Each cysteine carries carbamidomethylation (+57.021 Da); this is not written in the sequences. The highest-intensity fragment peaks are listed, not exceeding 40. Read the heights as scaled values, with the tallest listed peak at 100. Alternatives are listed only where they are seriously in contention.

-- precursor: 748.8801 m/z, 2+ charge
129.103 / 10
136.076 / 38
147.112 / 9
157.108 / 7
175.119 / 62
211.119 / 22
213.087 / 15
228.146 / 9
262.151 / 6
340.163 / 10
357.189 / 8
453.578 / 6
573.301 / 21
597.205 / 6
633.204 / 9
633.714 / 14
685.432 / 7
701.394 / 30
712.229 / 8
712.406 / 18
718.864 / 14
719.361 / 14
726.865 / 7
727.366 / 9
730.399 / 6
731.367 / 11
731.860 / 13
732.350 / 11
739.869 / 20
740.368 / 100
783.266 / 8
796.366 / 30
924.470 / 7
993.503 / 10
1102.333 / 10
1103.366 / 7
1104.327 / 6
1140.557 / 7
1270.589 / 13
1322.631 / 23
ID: AREFYEKPTAER
Conf.: almost certain
Modified residues: none | Molecular formula: C66H101N19O21 | Error: +2.5 ppm | Matched intensity: 63% | Bonds covered: 6 of 11 | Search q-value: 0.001 | From protein: Small ribosomal subunit protein bS21B (rpsU2, Q2T7N1) | Species: Burkholderia thailandensis | Stretches of unproven order: A1-R2, Y5-E6, P8-E11
Peak assignments: 136.076: immonium Y, 157.108: y1-H2O, 175.119: y1, 211.119: b2-NH3, 228.146: b2, 340.163: b3-NH3, 357.189: b3, 573.301: y5, 701.394: y6, 739.869: prec-H2O^2, 740.368: prec-NH3^2, 796.366: b6, 924.470: b7, 993.503: y8, 1140.557: y9, 1322.631: b11

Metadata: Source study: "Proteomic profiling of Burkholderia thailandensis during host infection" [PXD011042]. Species listed for the study: Homo sapiens and Burkholderia thailandensis. Sample details: extract: total lysate (input); fraction: gel band 10. The proteins underwent trypsin digestion. The mass spectrometer used for acquisition was Q Exactive.